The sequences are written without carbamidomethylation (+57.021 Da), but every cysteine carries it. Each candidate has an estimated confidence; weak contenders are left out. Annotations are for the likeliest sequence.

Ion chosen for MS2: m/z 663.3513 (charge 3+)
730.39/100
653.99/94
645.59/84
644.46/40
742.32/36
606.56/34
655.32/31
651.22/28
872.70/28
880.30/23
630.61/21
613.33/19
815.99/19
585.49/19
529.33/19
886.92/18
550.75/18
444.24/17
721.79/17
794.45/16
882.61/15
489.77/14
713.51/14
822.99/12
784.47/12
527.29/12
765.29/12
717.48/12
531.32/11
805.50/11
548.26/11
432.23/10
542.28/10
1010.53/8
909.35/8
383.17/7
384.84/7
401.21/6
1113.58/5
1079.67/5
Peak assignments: y6 (655.32), y7++ +L (384.84), y9++ +PL (489.77), y14++ (730.39), y15++ +Q (794.45), b4 (401.21), b5 +Q (529.33), b10 (1010.53), b4-H2O (383.17), a11 (1079.67)
Top hit: SVTIQPPTGEPLLGNDSTR[+6.0201] - very likely
Calculated monoisotopic mass: 1987.0318 Da; Precursor error: +0.2 ppm; Cleavages seen: 5 of 18; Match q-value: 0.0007; Measured neutral mass: 1987.032 Da; Order taken from the database: S1-I4, P6-E10, P11-L12, G14-R19

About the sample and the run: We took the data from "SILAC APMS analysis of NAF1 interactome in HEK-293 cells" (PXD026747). The sample is from Homo sapiens. Sample conditions: strain: Flp-In T-REx 293; material: cells; time: 3 h induction. Digestion protease: trypsin. Acquisition instrument: LTQ Orbitrap Elite. The fragment scans are low resolution (about ±0.5 m/z).